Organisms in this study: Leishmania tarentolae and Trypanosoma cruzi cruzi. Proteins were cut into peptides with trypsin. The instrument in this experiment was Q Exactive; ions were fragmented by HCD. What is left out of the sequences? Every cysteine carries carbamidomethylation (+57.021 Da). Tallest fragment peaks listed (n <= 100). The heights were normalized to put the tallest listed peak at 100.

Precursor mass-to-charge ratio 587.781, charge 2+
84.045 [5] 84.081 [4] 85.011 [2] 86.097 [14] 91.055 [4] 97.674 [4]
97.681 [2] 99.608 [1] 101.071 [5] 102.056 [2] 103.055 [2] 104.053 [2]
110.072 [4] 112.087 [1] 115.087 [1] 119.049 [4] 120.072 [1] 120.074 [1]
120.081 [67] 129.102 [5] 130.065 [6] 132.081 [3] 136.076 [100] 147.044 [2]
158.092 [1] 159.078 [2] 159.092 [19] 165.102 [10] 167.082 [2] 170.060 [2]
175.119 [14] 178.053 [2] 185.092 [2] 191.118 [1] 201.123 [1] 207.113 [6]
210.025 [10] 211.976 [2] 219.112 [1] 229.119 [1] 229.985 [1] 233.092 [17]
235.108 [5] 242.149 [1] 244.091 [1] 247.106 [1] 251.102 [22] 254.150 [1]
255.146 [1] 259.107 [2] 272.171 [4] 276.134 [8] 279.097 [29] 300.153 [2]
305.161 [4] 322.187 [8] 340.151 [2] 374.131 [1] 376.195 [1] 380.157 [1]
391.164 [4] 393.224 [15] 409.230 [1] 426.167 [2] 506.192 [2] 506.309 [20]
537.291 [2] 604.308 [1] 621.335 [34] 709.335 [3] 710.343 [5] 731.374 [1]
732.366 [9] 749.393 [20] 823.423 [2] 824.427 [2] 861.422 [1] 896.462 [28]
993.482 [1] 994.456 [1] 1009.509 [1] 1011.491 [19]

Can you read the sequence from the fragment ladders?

Precursor neutral mass is 1173.547 Da (m/z 587.781, charge state 2+).

For the y series, read from the C-terminus and start from water plus a proton (19.018):
y1 175.119: +156.101 = R
y2 322.187: +147.068 = F
y3 393.224: +71.037 = A
y4 506.309: +113.085 = L/I
y5 621.335: +115.026 = D
y6 749.393: +128.058 = Q
y7 896.462: +147.069 = F
y8 1011.491: +115.029 = D
Gap from the last y ion to MH+: 163.06 = Y

b ions read from the N-terminal end; the starting point is a proton (1.007):
b2 279.097: +278.090 = a gap (could be D + Y, or F + M, or M + M(+15.99), in either order)
b3 426.167: +147.070 = F

The spectrum is assigned to YDFQDLAFR, calculated mass 1173.545 Da. Note that the steps do not separate L from I.

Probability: 0.99
Fragment assignments: imm. Q-NH3 84.045 | imm. L/I 86.097 | imm. Q 101.071 | imm. R-NH3 112.087 | imm. F 120.081 | imm. Y 136.076 | y(1)-NH3 158.092 | y(1) 175.119 | internal AF-CO 191.118 | internal DL-CO 201.123 | internal AF 219.112 | internal DL 229.119 | internal QD 244.091 | a(2) 251.102 | internal FQ 276.134 | b(2) 279.097 | internal DLA 300.153 | y(2)-NH3 305.161 | y(2) 322.187 | y(3)-NH3 376.195 | internal DFQ 391.164 | y(3) 393.224 | b(3) 426.167 | y(4) 506.309 | y(5)-NH3 604.308 | y(5) 621.335 | y(6)-NH3 732.366 | y(6) 749.393 | y(7) 896.462 | y(8)-H2O 993.482 | y(8)-NH3 994.456 | y(8) 1011.491